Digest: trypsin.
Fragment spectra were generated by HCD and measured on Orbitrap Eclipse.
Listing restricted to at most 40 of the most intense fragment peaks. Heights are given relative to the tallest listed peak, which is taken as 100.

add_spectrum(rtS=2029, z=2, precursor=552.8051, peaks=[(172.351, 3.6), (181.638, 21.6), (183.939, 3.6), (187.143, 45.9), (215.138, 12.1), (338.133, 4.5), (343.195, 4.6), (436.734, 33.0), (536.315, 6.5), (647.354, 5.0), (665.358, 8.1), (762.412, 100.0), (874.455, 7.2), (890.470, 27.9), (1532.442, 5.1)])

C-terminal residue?
Arginine, symbol R.

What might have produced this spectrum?
TLQPEFITR
Reliability: very strong, 99%

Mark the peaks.
536.315 [y4]; 665.358 [y5]; 762.412 [y6]; 890.470 [y7]; 215.138 [b2]; 343.195 [b3]; 647.354 [y5-H2O]; 436.734 [y7-H2O++]; 187.143 [a2]